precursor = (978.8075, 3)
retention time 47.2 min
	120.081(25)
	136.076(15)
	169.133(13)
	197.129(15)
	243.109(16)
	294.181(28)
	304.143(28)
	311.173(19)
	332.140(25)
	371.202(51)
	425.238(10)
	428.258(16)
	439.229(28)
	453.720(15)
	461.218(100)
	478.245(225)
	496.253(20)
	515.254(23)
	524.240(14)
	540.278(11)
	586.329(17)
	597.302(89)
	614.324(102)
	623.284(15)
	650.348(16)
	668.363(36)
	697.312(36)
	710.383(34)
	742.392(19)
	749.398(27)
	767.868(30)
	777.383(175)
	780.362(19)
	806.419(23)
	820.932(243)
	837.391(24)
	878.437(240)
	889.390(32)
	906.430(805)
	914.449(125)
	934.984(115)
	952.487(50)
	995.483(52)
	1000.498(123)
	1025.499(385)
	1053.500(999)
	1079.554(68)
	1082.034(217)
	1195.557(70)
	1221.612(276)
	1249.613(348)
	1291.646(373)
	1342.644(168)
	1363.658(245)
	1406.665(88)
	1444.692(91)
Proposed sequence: RVDGSVYEFPVNQTFNENQITW[+15.9949]FK
Reliability: fairly confident, 90%
Mods: oxidation on W22
Elemental formula: C134H192N34O41
Calculated mass: 2933.3984 Da
Matched intensity: 66%
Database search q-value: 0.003
Neutral mass: 2933.401 Da
Order not shown by the fragments: R1-D3, G4-S5, P10-V11, Q13-T14, N16-E17, N18-Q19, F23-K24
Matched peaks: 294.181 (y2) | 496.253 (y3) | 597.302 (y4) | 710.383 (y5) | 952.487 (y7) | 1195.557 (y9) | 1342.644 (y10) | 371.202 (b3) | 515.254 (b5) | 614.324 (b6) | 777.383 (b7) | 906.430 (b8) | 453.720 (b8²⁺) | 1053.500 (b9) | 1249.613 (b11) | 1363.658 (b12) | 478.245 (y3-H2O) | 120.081 (b2-NH3²⁺) | 889.390 (b8-NH3) | 586.329 (a6) | 878.437 (a8) | 1025.499 (a9) | 169.133 (int PV-CO) | 197.129 (int PV) | 243.109 (int NQ) | 311.173 (int PVN) | 439.229 (int PVNQ) | 540.278 (int PVNQT) | 136.076 (Imm-Y)

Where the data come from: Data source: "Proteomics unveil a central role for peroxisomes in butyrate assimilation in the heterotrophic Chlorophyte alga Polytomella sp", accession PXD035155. Sample: Polytomella sp. SAG 198.80. Conditions of this sample: strain: SAG 198.80; material: cells; medium: HBP medium with butyrate (1 gC/L); time: exponential growth phase. Proteolysis: trypsin. The spectra were recorded on Q Exactive HF.